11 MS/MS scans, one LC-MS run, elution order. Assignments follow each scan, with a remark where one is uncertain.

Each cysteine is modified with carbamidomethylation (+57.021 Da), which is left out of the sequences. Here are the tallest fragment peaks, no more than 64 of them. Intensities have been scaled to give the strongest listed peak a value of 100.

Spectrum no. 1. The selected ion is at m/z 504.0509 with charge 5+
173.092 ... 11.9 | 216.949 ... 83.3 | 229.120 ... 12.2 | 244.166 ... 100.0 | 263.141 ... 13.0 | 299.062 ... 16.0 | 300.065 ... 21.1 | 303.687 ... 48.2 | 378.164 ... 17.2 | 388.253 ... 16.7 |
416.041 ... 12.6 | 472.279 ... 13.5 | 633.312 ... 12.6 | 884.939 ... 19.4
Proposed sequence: VYDPTTAESQEDREEHKLAGIK
Conf.: 60%
Also possible: -
Observed mass: 2515.218 Da
Peak identities: 884.94 y15++, 378.16 b3, 388.25 y4, 263.14 b2

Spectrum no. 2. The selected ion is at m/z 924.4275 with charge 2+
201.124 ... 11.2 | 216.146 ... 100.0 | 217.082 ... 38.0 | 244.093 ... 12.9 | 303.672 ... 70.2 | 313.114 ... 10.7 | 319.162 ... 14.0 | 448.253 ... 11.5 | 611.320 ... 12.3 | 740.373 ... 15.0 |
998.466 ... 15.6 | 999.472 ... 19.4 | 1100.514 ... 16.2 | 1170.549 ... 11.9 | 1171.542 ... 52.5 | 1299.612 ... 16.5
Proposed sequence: KGVYYQMQTAQDSLES
Conf.: 90%
Also possible: -
Modified residues: none
Precursor mass error: -0.2 ppm
Taxon: Streptococcus mutans
Observed mass: 1846.840 Da
Peak identities: 217.08 y2-H2O, 999.47 b8 M+1, 998.47 b8, 611.32 b5, 1170.55 b10, 448.25 b4

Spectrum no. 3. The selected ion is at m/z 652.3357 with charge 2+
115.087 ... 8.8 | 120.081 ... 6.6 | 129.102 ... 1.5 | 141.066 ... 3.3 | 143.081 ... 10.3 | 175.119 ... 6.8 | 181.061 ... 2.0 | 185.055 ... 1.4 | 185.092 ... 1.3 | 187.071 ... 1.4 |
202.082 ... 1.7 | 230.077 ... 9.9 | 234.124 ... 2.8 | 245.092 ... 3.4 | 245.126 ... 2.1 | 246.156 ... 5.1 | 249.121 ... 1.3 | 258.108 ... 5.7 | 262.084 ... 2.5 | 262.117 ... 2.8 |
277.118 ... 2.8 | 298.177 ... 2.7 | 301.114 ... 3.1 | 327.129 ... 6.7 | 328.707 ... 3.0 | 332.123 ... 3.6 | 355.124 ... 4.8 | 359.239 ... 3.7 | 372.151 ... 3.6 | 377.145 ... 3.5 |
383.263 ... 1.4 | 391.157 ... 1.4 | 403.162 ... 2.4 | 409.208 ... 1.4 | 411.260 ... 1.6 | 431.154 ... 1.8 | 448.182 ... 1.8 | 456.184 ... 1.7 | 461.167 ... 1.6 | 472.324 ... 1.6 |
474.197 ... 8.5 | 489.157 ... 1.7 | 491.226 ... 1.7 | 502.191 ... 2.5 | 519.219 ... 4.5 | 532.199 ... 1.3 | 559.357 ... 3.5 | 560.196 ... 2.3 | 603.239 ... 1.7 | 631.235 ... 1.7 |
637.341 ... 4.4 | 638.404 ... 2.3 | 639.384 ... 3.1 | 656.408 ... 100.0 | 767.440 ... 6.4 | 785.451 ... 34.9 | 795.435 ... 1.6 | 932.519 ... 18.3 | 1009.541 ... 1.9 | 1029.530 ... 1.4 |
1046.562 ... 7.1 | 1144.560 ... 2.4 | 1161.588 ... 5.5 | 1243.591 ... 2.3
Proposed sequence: AADNFEPSLIAR
Conf.: 99%
Also possible: -
Modified residues: none
Precursor mass error: +0.0 ppm
Taxon: Streptococcus mutans
Observed mass: 1302.657 Da
Peak identities: 656.41 y6, 785.45 y7, 932.52 y8, 143.08 b2, 230.08 DN internal, 115.09 a2, 1046.56 y9, 175.12 y1, 120.08 imm F, 767.44 y7-H2O, 258.11 b3, 1161.59 y10, 246.16 y2, 355.12 b4-NH3, 519.22 b5, 359.24 y3, 372.15 b4, 559.36 y5, 377.15 DNF internal, 639.38 y6-NH3, 301.11 ADN internal, 328.71 y6++, 234.12 NF-CO internal, 262.12 NF internal, 277.12 FE internal, 298.18 PSL internal, 502.19 b5-NH3, 1144.56 y10-NH3, 448.18 ADNF internal, 491.23 a5, 202.08 DN-CO internal, 631.24 b6-NH3, 411.26 PSLI internal, 472.32 y4, 1029.53 y9-NH3, 391.16 NFE internal, 187.07 AD internal, 249.12 FE-CO internal, 185.09 PS internal

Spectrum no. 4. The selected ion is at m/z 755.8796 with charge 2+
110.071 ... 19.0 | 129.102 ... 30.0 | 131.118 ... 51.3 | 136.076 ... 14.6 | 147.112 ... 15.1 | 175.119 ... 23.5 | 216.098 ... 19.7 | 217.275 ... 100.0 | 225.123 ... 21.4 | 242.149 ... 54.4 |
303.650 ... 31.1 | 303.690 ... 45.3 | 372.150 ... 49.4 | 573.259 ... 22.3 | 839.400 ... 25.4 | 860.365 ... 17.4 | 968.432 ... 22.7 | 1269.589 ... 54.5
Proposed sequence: IQSTIEMMETTVK
Conf.: 90%
Also possible: -
Modified residues: none
Precursor mass error: +1.8 ppm
Taxon: Streptococcus mutans
Observed mass: 1509.745 Da
Peak identities: 1269.59 y11, 242.15 b2, 129.10 y1-H2O, 839.40 y7, 968.43 y8, 225.12 b2-NH3, 147.11 y1

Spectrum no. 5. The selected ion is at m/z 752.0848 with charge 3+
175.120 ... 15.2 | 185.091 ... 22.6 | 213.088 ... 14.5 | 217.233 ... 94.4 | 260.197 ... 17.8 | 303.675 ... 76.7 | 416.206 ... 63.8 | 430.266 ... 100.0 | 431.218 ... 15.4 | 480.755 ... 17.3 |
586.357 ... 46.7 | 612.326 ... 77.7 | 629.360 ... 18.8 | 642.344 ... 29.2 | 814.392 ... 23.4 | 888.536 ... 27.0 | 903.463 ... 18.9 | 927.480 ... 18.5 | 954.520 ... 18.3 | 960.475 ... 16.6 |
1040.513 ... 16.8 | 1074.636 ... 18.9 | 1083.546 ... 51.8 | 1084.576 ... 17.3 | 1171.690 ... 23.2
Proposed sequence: RMQPVKVDEPSVAETITILK
Conf.: 90%
Also possible: -
Modified residues: none
Precursor mass error: -3.4 ppm
Taxon: Streptococcus mutans
Observed mass: 2253.233 Da
Peak identities: 612.33 b5, 416.21 b3, 888.54 y8, 1171.69 y11, 185.09 PS internal, 1074.64 y10, 954.52 b8, 260.20 y2
Probably co-isolated: RLQHYYVVYGSQNNQLIIGDPDPSVK [z=4] - 430.27 y4, 642.34 y6, 814.39 y8, 927.48 y9

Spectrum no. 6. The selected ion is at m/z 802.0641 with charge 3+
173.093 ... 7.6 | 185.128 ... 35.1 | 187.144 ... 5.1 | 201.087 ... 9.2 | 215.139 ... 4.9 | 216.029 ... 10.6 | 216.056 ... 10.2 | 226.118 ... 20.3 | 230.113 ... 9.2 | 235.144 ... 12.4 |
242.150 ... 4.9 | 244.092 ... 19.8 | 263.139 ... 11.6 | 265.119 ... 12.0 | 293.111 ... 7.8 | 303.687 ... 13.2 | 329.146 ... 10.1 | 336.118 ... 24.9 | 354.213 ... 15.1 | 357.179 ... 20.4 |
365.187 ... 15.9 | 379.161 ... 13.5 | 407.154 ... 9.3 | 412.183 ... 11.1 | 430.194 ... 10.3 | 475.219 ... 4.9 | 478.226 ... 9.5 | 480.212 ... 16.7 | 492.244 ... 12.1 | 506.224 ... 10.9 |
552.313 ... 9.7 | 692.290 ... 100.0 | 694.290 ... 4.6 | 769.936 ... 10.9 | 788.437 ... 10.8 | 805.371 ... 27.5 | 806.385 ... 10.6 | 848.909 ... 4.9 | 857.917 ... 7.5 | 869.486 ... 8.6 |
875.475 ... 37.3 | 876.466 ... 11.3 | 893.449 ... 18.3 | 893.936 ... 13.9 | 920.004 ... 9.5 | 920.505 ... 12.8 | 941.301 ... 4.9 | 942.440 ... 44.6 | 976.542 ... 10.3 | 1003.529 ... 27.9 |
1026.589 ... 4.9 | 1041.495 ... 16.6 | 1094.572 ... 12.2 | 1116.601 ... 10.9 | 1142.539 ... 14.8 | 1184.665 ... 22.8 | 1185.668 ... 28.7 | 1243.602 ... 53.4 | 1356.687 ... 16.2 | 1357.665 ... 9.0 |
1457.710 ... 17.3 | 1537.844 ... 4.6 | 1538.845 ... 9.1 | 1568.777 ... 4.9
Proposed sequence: LAGDYVAEQTITTVHLPDDSMK
Conf.: 99%
Also possible: -
Modified residues: none
Precursor mass error: +3.2 ppm
Taxon: Streptococcus mutans
Observed mass: 2403.170 Da
Peak identities: 692.29 y6, 1243.60 y11, 942.44 y8, 185.13 b2, 805.37 y7, 336.12 GDY internal, 357.18 b4, 244.09 AGD internal, 893.45 y16++, 1457.71 y13, 480.21 y4, 1041.50 y9, 1356.69 y12, 365.19 y3, 1142.54 y10, 235.14 YV-CO internal, 263.14 YV internal, 430.19 AEQT internal, 329.15 AEQ internal, 407.15 AGDY internal, 230.11 QT internal, 201.09 AE internal, 173.09 AE-CO internal, 857.92 y15++, 187.14 TI-CO internal, 242.15 b3, 215.14 TI internal, 1568.78 y14-NH3, 848.91 y15-H2O++

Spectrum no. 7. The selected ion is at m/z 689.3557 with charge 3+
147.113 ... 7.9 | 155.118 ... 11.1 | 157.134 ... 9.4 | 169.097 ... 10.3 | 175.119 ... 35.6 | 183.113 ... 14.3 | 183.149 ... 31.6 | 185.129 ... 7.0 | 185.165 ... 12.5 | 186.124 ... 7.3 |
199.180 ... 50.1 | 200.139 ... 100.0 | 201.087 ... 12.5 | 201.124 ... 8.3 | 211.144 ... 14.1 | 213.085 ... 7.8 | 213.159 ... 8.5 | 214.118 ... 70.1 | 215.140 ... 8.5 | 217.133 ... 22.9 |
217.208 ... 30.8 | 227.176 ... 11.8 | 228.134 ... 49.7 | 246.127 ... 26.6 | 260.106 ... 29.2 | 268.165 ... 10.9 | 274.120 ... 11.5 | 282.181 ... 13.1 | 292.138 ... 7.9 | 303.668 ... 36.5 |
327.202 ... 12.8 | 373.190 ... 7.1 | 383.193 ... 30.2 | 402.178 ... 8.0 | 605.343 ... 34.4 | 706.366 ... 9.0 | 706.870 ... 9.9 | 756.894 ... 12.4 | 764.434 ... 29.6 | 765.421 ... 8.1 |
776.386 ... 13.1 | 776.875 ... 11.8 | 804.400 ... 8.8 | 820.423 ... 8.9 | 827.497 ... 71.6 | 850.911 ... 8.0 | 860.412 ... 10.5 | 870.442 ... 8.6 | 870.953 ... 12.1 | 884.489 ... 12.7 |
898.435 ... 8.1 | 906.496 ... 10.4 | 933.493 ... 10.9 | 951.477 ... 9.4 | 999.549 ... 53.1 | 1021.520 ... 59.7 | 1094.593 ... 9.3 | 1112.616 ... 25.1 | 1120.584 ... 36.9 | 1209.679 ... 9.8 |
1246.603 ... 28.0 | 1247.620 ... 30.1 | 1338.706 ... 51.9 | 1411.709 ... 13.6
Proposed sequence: NIVCLQPFGCLPNHIVGK
Conf.: 90%
Also possible: -
Modified residues: only the fixed ones
Precursor mass error: -7.2 ppm
Taxon: Streptococcus mutans
Observed mass: 2065.045 Da
Peak identities: 200.14 a2, 1338.71 y12, 228.13 b2, 764.43 y7, 327.20 b3, 951.48 b17-H2O++, 1094.59 y10, 870.44 y15++, 402.18 CLQ internal, 147.11 y1, 186.12 y2-H2O, 373.19 IVC internal

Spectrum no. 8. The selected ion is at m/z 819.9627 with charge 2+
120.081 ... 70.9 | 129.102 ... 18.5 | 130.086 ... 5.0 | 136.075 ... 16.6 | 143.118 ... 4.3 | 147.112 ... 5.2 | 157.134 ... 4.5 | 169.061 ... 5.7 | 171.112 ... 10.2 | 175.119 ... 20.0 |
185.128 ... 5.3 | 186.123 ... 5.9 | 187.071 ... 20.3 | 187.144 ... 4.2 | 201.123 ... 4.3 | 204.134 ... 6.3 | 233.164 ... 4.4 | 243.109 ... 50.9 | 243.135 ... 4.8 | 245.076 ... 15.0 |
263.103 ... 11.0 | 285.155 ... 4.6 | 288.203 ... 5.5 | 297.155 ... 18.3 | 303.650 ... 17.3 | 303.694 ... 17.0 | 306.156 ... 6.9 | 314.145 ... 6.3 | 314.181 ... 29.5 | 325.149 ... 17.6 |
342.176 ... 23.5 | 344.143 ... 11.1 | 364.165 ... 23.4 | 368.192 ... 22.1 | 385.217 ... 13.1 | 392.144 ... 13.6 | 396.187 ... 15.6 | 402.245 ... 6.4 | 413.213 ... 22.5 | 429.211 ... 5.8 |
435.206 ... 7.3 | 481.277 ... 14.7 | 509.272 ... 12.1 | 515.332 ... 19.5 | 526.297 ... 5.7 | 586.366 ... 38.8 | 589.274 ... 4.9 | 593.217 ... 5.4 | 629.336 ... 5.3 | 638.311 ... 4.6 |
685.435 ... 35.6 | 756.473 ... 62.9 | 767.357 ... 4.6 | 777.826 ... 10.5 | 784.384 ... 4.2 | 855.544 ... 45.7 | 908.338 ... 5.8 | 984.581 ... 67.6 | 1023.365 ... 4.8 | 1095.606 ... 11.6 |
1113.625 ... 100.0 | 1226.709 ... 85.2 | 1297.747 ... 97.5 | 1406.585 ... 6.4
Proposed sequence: AGNVALEEVAVALNIR
Conf.: 99%
Also possible: -
Modified residues: none
Precursor mass error: +0.5 ppm
Taxon: Streptococcus mutans
Observed mass: 1637.911 Da
Peak identities: 1113.63 y10, 1297.75 y12, 1226.71 y11, 984.58 y9, 756.47 y7, 243.11 b3, 855.54 y8, 586.37 y5, 685.44 y6, 314.18 a4, 342.18 b4, 413.21 b5, 175.12 y1, 515.33 y4, 325.15 b4-NH3, 396.19 b5-NH3, 385.22 y3-NH3, 509.27 b6-NH3, 1095.61 y10-H2O, 171.11 VA internal, 402.25 y3, 526.30 b6, 288.20 y2, 185.13 AL internal, 243.14 LE internal, 638.31 b7-NH3, 767.36 b8-NH3, 285.16 NVA internal, 157.13 AL-CO internal, 143.12 VA-CO internal, 784.38 b8

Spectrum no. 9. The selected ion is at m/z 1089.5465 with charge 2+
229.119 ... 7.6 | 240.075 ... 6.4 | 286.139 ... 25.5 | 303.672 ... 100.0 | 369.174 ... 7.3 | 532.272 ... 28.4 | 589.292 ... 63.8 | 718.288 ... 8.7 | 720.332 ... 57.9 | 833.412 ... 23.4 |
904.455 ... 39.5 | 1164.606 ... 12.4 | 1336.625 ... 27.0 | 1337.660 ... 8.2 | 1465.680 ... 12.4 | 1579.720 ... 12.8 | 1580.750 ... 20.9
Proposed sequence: GIDLTVNEGDFLAIMGPSGSGK
Conf.: 90%
Also possible: -
Modified residues: none
Precursor mass error: +5.1 ppm
Taxon: Streptococcus mutans
Observed mass: 2177.078 Da
Peak identities: 589.29 y7, 720.33 y8, 904.46 y10, 532.27 y6, 286.14 b3, 833.41 y9, 1164.61 y12, 1465.68 y15, 229.12 ID internal

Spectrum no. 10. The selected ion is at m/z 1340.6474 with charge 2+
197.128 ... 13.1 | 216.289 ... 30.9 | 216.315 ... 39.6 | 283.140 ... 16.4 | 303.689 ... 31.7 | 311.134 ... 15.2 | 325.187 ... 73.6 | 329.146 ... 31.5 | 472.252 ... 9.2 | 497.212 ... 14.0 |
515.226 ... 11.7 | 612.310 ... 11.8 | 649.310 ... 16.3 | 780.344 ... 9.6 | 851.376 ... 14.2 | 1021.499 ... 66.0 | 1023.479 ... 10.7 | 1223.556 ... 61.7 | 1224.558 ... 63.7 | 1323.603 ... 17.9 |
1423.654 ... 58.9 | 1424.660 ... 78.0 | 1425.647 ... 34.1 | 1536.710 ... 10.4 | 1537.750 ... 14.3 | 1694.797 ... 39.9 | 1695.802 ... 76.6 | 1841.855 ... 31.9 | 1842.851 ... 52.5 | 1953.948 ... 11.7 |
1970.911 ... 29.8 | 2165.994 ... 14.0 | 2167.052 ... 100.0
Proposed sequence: EAGAWPVQFGTITVSDGIAMGTQGMR
Conf.: 90%
Also possible: -
Modified residues: none
Precursor mass error: +0.6 ppm
Taxon: Streptococcus mutans
Observed mass: 2679.280 Da
Peak identities: 1424.66 y14 M+1, 1695.80 y17 M+1, 325.19 PVQ internal, 1021.50 y10, 1224.56 y12 M+1, 1223.56 y12, 1423.65 y14, 1842.85 y18 M+1, 1694.80 y17, 1841.86 y18, 329.15 b4, 649.31 y6, 311.13 b4-H2O, 851.38 y8, 497.21 b5-H2O, 515.23 b5, 780.34 y7, 472.25 PVQF internal

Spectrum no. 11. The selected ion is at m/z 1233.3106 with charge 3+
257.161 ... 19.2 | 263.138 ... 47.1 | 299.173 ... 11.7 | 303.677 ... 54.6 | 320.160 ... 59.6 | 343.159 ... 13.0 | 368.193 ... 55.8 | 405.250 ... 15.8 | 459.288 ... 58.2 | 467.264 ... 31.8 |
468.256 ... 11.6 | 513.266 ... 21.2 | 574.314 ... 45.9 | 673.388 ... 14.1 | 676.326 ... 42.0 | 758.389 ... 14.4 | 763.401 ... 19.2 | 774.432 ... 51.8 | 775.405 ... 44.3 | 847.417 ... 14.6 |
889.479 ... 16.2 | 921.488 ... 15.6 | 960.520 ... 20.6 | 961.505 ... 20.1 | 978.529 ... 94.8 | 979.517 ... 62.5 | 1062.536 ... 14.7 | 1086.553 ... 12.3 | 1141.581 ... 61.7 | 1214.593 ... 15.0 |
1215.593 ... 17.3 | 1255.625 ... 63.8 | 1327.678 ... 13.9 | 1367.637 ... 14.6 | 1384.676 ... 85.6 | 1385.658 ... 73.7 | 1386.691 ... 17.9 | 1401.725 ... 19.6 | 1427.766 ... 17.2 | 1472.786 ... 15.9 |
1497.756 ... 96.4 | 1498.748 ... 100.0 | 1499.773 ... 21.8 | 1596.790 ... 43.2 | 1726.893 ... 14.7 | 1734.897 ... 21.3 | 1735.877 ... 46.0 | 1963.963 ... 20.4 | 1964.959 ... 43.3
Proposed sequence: YVGLDGAVIGIDKFGASAPAAQVIENYGFTVDNVVK
Conf.: 90%
Also possible: -
Modified residues: none
Precursor mass error: +1.6 ppm
Taxon: Streptococcus mutans
Observed mass: 3696.910 Da
Peak identities: 1498.75 y13 M+1, 1497.76 y13, 978.53 y9, 1384.68 y12, 1255.63 y11, 1141.58 y10, 320.16 b3, 459.29 y4, 368.19 PAAQ internal, 774.43 y7, 263.14 b2, 574.31 y5, 775.41 b8, 676.33 b7, 1734.90 b18, 960.52 y9-H2O, 961.51 y9-NH3, 921.49 y8, 1726.89 b34++, 1367.64 y12-NH3, 673.39 y6, 343.16 GLDG internal

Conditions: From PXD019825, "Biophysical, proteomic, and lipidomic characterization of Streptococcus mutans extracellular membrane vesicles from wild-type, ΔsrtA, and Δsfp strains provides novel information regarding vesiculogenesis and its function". The origin of the sample is Streptococcus mutans serotype C. Experimental condition: material: cytoplasmic membrane; medium: Terleckyj defined medium; genotype: wild type. Digested with trypsin. Measurements were performed with Q Exactive HF as the instrument.